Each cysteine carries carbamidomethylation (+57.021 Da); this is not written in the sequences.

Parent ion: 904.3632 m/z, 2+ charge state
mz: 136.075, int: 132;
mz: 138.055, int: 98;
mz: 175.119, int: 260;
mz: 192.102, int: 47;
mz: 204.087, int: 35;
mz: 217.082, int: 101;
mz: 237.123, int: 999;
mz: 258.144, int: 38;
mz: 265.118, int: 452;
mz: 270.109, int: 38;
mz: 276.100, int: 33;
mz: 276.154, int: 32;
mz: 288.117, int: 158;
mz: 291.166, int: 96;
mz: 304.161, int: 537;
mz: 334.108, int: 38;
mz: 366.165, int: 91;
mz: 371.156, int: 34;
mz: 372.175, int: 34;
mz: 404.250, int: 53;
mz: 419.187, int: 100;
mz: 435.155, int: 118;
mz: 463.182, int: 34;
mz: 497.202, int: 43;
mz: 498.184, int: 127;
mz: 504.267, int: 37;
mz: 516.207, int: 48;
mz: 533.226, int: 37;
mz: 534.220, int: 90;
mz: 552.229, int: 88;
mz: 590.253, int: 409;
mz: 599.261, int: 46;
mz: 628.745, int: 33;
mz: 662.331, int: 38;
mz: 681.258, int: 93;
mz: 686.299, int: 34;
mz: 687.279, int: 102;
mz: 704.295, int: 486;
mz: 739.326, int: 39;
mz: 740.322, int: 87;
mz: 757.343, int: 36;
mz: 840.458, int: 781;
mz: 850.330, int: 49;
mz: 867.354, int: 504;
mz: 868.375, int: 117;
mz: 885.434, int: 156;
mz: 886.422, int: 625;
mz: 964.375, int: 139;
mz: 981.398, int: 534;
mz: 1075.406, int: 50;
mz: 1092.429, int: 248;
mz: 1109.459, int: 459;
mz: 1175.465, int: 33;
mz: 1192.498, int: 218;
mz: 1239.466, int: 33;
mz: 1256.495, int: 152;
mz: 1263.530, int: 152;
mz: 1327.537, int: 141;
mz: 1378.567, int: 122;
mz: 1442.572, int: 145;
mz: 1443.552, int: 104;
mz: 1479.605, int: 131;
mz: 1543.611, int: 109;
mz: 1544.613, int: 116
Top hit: TYTDAM(ox)QNYNGNDER
Certainty: 99%
Mods: oxidation on M6
Chemical formula: C72H106N22O31S
Calculated mass: 1806.7115 Da
Precursor error: +0.2 ppm
Share of listed intensity explained: 73%
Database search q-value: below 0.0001
Species: Mus musculus
Fragment ions: a(2) at 237.123; y(2) at 304.161; y(8) at 981.398; y(7) at 867.354; y(6) at 704.295; y(9) at 1109.459; b(2) at 265.118; y(5) at 590.253; y(1) at 175.119; y(9)-NH3 at 1092.429; y(10)-CH4SO at 1192.498; int(TDA) at 288.117; y(11)-CH4SO at 1263.530; y(10) at 1256.495; y(12) at 1442.572; y(11) at 1327.537; y(8)-NH3 at 964.375; imm(Y) at 136.075; y(13)-CH4SO at 1479.605; y(12)-CH4SO at 1378.567; int(TDAM(ox)) at 435.155; y(13) isotope at 1544.613; y(13) at 1543.611; y(6)-NH3 at 687.279; int(TD) at 217.082; y(3) at 419.187; b(6)-H2O at 681.258; b(3) at 366.165; b(5)-H2O at 534.220; b(5) at 552.229; y(7)-NH3 at 850.330; y(4)-NH3 at 516.207; int(TDA-H2O) at 270.109; int(DAM(ox)) at 334.108; y(4) at 533.226; b(4)-H2O at 463.182; y(10)-NH3 at 1239.466; int(M(ox)Q) at 276.100; y(10)++ at 628.745

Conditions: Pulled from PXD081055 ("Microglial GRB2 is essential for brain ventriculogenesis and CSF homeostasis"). Sampled organism(s): Mus musculus. The study asks how loss of the adaptor protein GRB2 in microglia affects brain development and cerebrospinal fluid homeostasis. Whole brains from control (Grb2 fl/fl) mice and hydrocephalic mice with microglia-specific Grb2 deletion (Cx3cr1-Cre Grb2 fl/fl) were compared by label-free proteomics. The sample: material: whole brain; genotype: microglia-specific Grb2 knockout (Cx3cr1-Cre Grb2 fl/fl); health: hydrocephalus. enzyme=trypsin. Fragmentation was carried out by HCD, with Q Exactive Plus as the instrument.